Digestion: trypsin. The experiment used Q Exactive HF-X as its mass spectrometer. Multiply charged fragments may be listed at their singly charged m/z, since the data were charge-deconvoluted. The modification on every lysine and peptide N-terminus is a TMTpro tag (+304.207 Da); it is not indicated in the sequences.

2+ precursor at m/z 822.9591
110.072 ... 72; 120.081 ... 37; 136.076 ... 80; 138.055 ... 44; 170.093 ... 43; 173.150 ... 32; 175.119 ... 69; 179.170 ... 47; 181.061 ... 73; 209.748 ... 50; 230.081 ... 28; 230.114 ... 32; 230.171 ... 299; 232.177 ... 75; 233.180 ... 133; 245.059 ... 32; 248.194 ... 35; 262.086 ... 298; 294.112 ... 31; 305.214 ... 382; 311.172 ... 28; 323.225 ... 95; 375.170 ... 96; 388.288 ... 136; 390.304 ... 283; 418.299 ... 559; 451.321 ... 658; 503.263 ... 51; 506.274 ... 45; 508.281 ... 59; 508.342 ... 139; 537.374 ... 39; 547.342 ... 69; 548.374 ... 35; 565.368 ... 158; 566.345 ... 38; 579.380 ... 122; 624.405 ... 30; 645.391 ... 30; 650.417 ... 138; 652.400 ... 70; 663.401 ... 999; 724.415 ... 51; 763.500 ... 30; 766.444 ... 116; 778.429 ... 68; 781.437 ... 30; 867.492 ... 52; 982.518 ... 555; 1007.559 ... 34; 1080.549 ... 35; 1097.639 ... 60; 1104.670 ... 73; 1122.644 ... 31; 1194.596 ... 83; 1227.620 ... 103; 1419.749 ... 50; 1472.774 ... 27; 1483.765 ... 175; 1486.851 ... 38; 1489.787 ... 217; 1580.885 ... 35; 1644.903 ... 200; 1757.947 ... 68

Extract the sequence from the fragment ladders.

The neutral mass calculated from the precursor m/z 822.9591 and charge 2+ is 1643.904 Da.

The y series is read from the C-terminus and starts from water plus a proton (19.018):
y1 451.321: +432.303 = K(+304.21)
y2 566.345: +115.024 = D
y3 663.401: +97.056 = P
y4 778.429: +115.028 = D
y? 1080.549: +302.120 = an unresolved gap
y? 1227.620: +147.071 = F
The gap from the last y ion to the whole peptide (MH+) is 417.29, which corresponds to L/I with the terminal +304.21

Beginning at a proton (1.007), read the b ions from the N-terminus:
b1 418.299: +417.292 = L/I with the terminal +304.21
b2 565.368: +147.069 = F
b3 652.400: +87.032 = S
b4 766.444: +114.044 = N
b5 867.492: +101.048 = T
b6 982.518: +115.026 = D
b8 1194.596: +212.078 = possibly D + P (order not shown)
MH+ minus water minus the last b ion: 432.30 = K(+304.21)

Peptide match IFSNTDPDK; calc. mass 1643.902 Da. These steps cannot tell L from I.

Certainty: confident, 99%
Peaks accounted for:
mz,ion
451.32,y1
566.35,y2
663.40,y3
778.43,y4
1080.55,y7
1227.62,y8
418.30,b1
565.37,b2
652.40,b3
766.44,b4
867.49,b5
982.52,b6
1194.60,b8
645.39,y3-H2O
390.30,a1
537.37,a2
624.41,a3
1644.90,prec
120.08,F immonium
305.21,whole tag